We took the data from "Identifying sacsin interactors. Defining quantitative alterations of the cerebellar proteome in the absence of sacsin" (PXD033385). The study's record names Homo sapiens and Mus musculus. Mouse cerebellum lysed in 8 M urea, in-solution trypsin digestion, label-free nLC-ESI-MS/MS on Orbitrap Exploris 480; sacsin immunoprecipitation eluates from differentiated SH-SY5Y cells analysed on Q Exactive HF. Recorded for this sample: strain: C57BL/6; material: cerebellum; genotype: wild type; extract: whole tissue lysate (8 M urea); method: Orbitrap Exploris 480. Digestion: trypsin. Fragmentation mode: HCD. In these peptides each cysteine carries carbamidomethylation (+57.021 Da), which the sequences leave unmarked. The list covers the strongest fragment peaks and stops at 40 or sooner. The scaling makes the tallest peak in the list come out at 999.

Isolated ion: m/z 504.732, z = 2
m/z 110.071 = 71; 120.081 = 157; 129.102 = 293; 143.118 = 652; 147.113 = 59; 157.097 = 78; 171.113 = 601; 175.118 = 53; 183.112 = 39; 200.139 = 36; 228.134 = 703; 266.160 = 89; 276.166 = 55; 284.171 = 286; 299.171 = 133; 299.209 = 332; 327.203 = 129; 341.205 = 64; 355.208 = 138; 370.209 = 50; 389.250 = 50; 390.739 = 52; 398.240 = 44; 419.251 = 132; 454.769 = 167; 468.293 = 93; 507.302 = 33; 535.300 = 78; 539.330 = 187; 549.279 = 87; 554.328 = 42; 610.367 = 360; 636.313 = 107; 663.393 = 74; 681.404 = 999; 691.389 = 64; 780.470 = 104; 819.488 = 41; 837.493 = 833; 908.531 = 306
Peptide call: (-18.01)-ENFSCLTR
Reliability: 40%
Also possible: other - 60%
Annotated peaks:
m/z 110.071 = 71 "n/a"; 120.081 = 157 "imm(F)"; 129.102 = 293 "n/a"; 143.118 = 652 "n/a"; 147.113 = 59 "n/a"; 157.097 = 78 "n/a"; 171.113 = 601 "n/a"; 175.118 = 53 "y(1)"; 183.112 = 39 "n/a"; 200.139 = 36 "n/a"; 228.134 = 703 "n/a"; 266.160 = 89 "n/a"; 276.166 = 55 "y(2)"; 284.171 = 286 "n/a"; 299.171 = 133 "n/a"; 299.209 = 332 "n/a"; 327.203 = 129 "n/a"; 341.205 = 64 "n/a"; 355.208 = 138 "n/a"; 370.209 = 50 "n/a"; 389.250 = 50 "y(3)"; 390.739 = 52 "n/a"; 398.240 = 44 "n/a"; 419.251 = 132 "n/a"; 454.769 = 167 "n/a"; 468.293 = 93 "n/a"; 507.302 = 33 "n/a"; 535.300 = 78 "n/a"; 539.330 = 187 "n/a"; 549.279 = 87 "y(4)"; 554.328 = 42 "n/a"; 610.367 = 360 "n/a"; 636.313 = 107 "y(5)"; 663.393 = 74 "n/a"; 681.404 = 999 "n/a"; 691.389 = 64 "n/a"; 780.470 = 104 "n/a"; 819.488 = 41 "n/a"; 837.493 = 833 "n/a"; 908.531 = 306 "n/a"